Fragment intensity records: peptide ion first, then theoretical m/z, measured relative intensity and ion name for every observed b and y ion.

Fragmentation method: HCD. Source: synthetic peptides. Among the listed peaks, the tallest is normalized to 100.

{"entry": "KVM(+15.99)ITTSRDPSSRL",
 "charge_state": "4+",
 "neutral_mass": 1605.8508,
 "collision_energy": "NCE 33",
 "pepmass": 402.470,
 "MZ": [674.347, 616.833, 560.291, 559.320, 524.776, 509.767, 488.290, 462.267, 459.244, 415.728, 389.212, 375.206, 295.173, 288.203, 280.164, 228.171, 188.107, 132.102],
 "rel": [3, 1, 27, 41, 3, 100, 15, 6, 35, 3, 3, 24, 7, 1, 2, 5, 9, 4],
 "label": ["y6+", "y11++", "y10++", "y5+", "b9++", "y9++", "b4+", "y4+", "y8++", "y7++", "b7++", "b3+", "b5++", "y2+", "y5++", "b2+", "b3++", "y1+"]}

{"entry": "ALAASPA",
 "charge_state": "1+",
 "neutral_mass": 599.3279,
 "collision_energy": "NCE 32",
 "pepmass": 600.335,
 "MZ": [511.287, 414.235, 345.177, 327.203, 274.140, 256.166, 187.108, 185.128],
 "rel": [2, 22, 1, 16, 40, 51, 100, 30],
 "label": ["b6+", "b5+", "y4+", "b4+", "y3+", "b3+", "y2+", "b2+"]}

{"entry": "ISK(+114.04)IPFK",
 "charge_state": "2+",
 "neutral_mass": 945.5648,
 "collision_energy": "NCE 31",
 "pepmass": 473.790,
 "MZ": [833.488, 800.466, 746.456, 556.345, 504.318, 443.261, 417.248, 391.234, 294.181, 201.123, 147.113],
 "rel": [81, 2, 21, 4, 20, 21, 8, 100, 11, 99, 17],
 "label": ["y6+", "b6+", "y5+", "b4+", "y4+", "b3+", "y6++", "y3+", "y2+", "b2+", "y1+"]}

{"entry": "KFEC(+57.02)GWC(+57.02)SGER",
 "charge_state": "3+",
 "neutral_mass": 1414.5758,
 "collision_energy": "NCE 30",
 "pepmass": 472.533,
 "MZ": [851.346, 808.345, 794.325, 622.265, 608.246, 565.244, 448.215, 405.213, 404.676, 361.183, 304.626, 304.162, 276.171, 224.611, 175.119],
 "rel": [1, 14, 5, 29, 97, 6, 100, 9, 5, 26, 9, 4, 5, 4, 19],
 "label": ["y7+", "b6+", "y6+", "b5+", "y5+", "b4+", "y4+", "b3+", "b6++", "y3+", "y5++", "y2+", "b2+", "y4++", "y1+"]}

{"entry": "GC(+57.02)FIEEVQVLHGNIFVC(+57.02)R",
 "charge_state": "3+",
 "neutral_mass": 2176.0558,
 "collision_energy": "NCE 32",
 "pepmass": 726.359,
 "MZ": [1570.816, 1441.773, 1342.705, 1214.646, 1115.578, 1002.494, 980.509, 906.975, 865.435, 850.433, 808.413, 785.912, 721.390, 694.370, 671.856, 607.827, 581.286, 558.293, 501.751, 478.212, 434.218, 365.128, 335.150, 218.059, 175.119],
 "rel": [1, 4, 18, 26, 62, 89, 37, 47, 79, 79, 13, 28, 31, 7, 15, 11, 20, 10, 27, 4, 6, 50, 9, 100, 7],
 "label": ["y13+", "y12+", "y11+", "y10+", "y9+", "y8+", "y16++", "y15++", "y7+", "y14++", "y6+", "y13++", "y12++", "y5+", "y11++", "y10++", "y4+", "y9++", "y8++", "b4+", "y3+", "b3+", "y2+", "b2+", "y1+"]}

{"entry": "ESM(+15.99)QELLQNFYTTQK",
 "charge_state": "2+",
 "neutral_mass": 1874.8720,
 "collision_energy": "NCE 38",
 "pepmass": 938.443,
 "MZ": [1384.711, 1255.668, 1142.584, 1029.500, 901.441, 787.398, 734.303, 640.330, 621.218, 492.176, 477.267, 376.219, 364.117, 275.171, 217.082, 147.113],
 "rel": [2, 19, 31, 26, 38, 37, 2, 63, 12, 17, 100, 69, 18, 34, 3, 19],
 "label": ["y11+", "y10+", "y9+", "y8+", "y7+", "y6+", "b6+", "y5+", "b5+", "b4+", "y4+", "y3+", "b3+", "y2+", "b2+", "y1+"]}

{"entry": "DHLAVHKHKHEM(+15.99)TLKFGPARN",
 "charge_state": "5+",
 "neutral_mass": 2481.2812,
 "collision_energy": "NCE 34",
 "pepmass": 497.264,
 "MZ": [847.433, 801.437, 789.437, 772.904, 682.699, 673.342, 661.342, 649.676, 640.327, 603.990, 575.805, 565.291, 561.291, 536.283, 533.799, 515.605, 514.273, 502.288, 472.907, 469.751, 457.252, 451.764, 444.902, 437.214, 401.888, 401.222, 395.222, 366.177, 360.199, 356.202, 337.174, 331.174, 289.162, 257.640, 253.093, 229.130, 133.061],
 "rel": [3, 7, 3, 2, 2, 3, 21, 3, 4, 8, 6, 6, 20, 12, 4, 3, 54, 8, 5, 2, 38, 4, 3, 19, 2, 9, 6, 18, 15, 2, 4, 7, 3, 10, 79, 31, 100],
 "label": ["b14++", "b7+", "y7+", "y13++", "y17+++", "b6+", "y6+", "y16+++", "y11++", "y15+++", "y10++", "b14+++", "y14+++", "b5+", "b9++", "y13+++", "y5+", "y9++", "y12+++", "b8++", "y4+", "y8++", "b11+++", "b4+", "b10+++", "b7++", "y7++", "b3+", "y3+", "b9+++", "b6++", "y6++", "y2+", "y5++", "b2+", "y4++", "y1+"]}

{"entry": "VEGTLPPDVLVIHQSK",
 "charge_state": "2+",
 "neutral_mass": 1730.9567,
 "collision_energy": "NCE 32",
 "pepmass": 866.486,
 "MZ": [1503.853, 1345.784, 1233.709, 1232.700, 1135.647, 1038.594, 1021.556, 923.567, 824.499, 711.415, 616.854, 612.346, 568.327, 500.271, 499.262, 387.187, 362.203, 286.140, 234.145, 229.118, 147.113],
 "rel": [2, 4, 65, 100, 21, 8, 3, 7, 9, 11, 73, 19, 13, 14, 28, 18, 7, 9, 4, 27, 2],
 "label": ["y14+", "y12+", "b12+", "y11+", "y10+", "y9+", "b10+", "y8+", "y7+", "y6+", "y11++", "y5+", "y10++", "b5+", "y4+", "b4+", "y3+", "b3+", "y2+", "b2+", "y1+"]}

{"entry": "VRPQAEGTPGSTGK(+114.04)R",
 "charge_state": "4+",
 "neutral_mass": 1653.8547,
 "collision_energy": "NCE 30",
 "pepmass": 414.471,
 "MZ": [839.437, 816.432, 738.389, 719.379, 681.368, 662.358, 575.326, 552.325, 481.288, 474.278, 459.244, 420.222, 417.257, 408.720, 369.698, 341.188, 276.666, 272.816, 256.177, 241.148, 237.643, 209.132, 175.119],
 "rel": [10, 26, 23, 56, 11, 33, 25, 35, 32, 29, 3, 6, 9, 100, 3, 5, 16, 4, 23, 6, 2, 2, 10],
 "label": ["b8+", "y7+", "b7+", "y6+", "b6+", "y5+", "y4+", "b5+", "b4+", "y3+", "y8++", "b8++", "y2+", "y7++", "b7++", "b6++", "b5++", "y7+++", "b2+", "b4++", "y3++", "y2++", "y1+"]}

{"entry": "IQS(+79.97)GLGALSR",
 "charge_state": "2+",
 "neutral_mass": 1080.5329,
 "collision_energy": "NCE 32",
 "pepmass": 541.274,
 "MZ": [840.398, 673.399, 616.378, 503.294, 484.732, 466.170, 446.272, 409.148, 375.235, 308.692, 262.151, 242.150, 175.119],
 "rel": [42, 48, 13, 100, 12, 4, 15, 4, 26, 2, 19, 32, 12],
 "label": ["y8+", "y7+", "y6+", "y5+", "y9++", "b4+", "y4+", "b3+", "y3+", "y6++", "y2+", "b2+", "y1+"]}

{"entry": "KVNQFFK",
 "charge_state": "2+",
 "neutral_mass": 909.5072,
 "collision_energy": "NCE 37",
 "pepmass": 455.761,
 "MZ": [782.420, 764.409, 683.351, 617.341, 569.308, 470.272, 441.250, 342.214, 342.179, 294.181, 228.171, 147.113],
 "rel": [69, 6, 74, 14, 17, 17, 69, 14, 63, 86, 11, 100],
 "label": ["y6+", "b6+", "y5+", "b5+", "y4+", "b4+", "y3+", "b3+", "y5++", "y2+", "b2+", "y1+"]}